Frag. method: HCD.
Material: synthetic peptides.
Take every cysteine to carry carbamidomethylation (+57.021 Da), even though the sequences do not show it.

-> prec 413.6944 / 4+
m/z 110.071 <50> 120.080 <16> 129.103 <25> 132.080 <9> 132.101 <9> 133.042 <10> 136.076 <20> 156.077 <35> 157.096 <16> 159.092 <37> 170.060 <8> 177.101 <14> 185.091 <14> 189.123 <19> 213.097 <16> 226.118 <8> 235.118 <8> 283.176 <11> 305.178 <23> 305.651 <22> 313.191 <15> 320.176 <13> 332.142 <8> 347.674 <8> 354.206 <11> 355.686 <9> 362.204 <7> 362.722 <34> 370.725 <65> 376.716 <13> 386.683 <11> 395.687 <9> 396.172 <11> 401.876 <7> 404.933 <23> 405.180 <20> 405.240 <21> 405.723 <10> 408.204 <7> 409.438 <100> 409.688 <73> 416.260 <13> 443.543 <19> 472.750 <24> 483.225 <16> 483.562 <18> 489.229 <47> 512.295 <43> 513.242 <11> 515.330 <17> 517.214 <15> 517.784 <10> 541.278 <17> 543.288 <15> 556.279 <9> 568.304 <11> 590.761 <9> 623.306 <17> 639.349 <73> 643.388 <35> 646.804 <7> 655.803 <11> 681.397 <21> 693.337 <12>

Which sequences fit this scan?
  WHSCHSRVFIEGH - 99%

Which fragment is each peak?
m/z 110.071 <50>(imm H) 120.080 <16>(imm F) 129.103 <25>(unknown) 132.080 <9>(unknown) 132.101 <9>(unknown) 133.042 <10>(imm C(cam)) 136.076 <20>(unknown) 156.077 <35>(y1) 157.096 <16>(unknown) 159.092 <37>(imm W) 170.060 <8>(unknown) 177.101 <14>(unknown) 185.091 <14>(unknown) 189.123 <19>(unknown) 213.097 <16>(y2) 226.118 <8>(unknown) 235.118 <8>(unknown) 283.176 <11>(unknown) 305.178 <23>(unknown) 305.651 <22>(unknown) 313.191 <15>(unknown) 320.176 <13>(unknown) 332.142 <8>(unknown) 347.674 <8>(unknown) 354.206 <11>(unknown) 355.686 <9>(unknown) 362.204 <7>(unknown) 362.722 <34>(unknown) 370.725 <65>(unknown) 376.716 <13>(unknown) 386.683 <11>(unknown) 395.687 <9>(unknown) 396.172 <11>(unknown) 401.876 <7>(unknown) 404.933 <23>(unknown) 405.180 <20>(unknown) 405.240 <21>(unknown) 405.723 <10>(unknown) 408.204 <7>(unknown) 409.438 <100>(prec-NH3++++) 409.688 <73>(prec-NH3++++ M+1) 416.260 <13>(unknown) 443.543 <19>(y11+++) 472.750 <24>(y8++) 483.225 <16>(unknown) 483.562 <18>(unknown) 489.229 <47>(y12+++) 512.295 <43>(unknown) 513.242 <11>(unknown) 515.330 <17>(unknown) 517.214 <15>(unknown) 517.784 <10>(unknown) 541.278 <17>(y9++) 543.288 <15>(unknown) 556.279 <9>(unknown) 568.304 <11>(unknown) 590.761 <9>(b9-NH3++) 623.306 <17>(unknown) 639.349 <73>(unknown) 643.388 <35>(unknown) 646.804 <7>(b10-H2O++) 655.803 <11>(b10++) 681.397 <21>(unknown) 693.337 <12>(unknown)